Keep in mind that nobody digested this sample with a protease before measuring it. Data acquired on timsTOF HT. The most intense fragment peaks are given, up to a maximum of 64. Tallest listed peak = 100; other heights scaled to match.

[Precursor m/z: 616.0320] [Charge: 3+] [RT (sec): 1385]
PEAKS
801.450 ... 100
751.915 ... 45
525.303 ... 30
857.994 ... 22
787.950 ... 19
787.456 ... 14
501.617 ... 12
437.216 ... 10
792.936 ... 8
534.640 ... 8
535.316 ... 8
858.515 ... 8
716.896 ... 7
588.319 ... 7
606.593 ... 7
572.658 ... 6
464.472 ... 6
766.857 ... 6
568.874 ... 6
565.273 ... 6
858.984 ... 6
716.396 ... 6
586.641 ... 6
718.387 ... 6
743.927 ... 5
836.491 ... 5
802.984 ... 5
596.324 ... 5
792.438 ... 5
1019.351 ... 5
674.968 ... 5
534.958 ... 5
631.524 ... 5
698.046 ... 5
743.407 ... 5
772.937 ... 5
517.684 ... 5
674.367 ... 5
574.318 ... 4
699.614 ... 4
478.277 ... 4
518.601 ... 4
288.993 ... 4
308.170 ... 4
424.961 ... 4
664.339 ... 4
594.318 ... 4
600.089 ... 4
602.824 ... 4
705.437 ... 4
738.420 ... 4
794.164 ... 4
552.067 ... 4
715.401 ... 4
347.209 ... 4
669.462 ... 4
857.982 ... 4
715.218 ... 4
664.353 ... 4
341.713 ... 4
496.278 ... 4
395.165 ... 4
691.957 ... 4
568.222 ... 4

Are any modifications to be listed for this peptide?
None to report.

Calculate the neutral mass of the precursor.
1845.074 Da = 3 × (m/z − 1.00728).

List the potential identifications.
{"GIHEQVQKARLQGGVLL": "very strong"}

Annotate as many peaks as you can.
  308.17 b3
  437.22 b4
  496.28 b9²⁺
  565.27 b5
  574.32 b10²⁺
  664.34 b6
  705.44 y13²⁺
  743.41 b14-NH3²⁺
  751.92 b14²⁺
  792.44 b15-H2O²⁺
  792.94 b15-NH3²⁺
  801.45 b15²⁺
  857.99 b16²⁺

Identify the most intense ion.
The signal at m/z 801.450 corresponds to b15²⁺, namely the first 15 residues (GIHEQVQKARLQGGV), charge 2+.

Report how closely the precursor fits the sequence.
Error +8.5 ppm vs. calculated m/z 616.0268.